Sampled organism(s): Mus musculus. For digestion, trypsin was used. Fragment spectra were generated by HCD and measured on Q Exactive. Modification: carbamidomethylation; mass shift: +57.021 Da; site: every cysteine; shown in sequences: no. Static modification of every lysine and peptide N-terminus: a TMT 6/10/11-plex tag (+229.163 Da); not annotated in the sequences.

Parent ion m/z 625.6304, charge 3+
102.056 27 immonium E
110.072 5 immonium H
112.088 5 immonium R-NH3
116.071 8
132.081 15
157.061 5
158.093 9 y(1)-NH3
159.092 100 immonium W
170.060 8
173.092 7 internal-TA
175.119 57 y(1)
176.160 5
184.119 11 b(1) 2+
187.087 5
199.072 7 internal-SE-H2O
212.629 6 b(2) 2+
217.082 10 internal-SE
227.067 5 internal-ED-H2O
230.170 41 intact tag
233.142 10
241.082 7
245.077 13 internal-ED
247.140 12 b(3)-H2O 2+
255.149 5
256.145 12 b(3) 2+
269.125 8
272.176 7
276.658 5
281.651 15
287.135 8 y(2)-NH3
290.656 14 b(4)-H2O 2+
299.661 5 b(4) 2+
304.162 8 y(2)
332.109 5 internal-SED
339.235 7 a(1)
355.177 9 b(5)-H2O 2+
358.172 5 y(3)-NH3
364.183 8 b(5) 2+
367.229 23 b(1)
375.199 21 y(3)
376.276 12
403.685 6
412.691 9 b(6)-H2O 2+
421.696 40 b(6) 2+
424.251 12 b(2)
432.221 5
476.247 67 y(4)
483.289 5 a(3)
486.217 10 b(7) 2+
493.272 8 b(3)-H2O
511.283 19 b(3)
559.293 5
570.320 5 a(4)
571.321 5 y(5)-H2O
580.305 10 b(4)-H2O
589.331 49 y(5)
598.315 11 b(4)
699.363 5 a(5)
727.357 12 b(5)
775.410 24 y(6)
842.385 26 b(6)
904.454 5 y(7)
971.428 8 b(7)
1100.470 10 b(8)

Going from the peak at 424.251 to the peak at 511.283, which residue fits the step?
Gap 87.032: serine (S), residue mass 87.032.

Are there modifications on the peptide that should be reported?
No, nothing to report.

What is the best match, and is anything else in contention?
HGSSEDEEWLTAER (high)

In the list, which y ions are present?
y1, y2, y3, y4, y5, y6 and y7.

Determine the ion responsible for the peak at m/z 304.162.
The signal at m/z 304.162 corresponds to y(2), namely the last 2 residues (ER), charge 1+.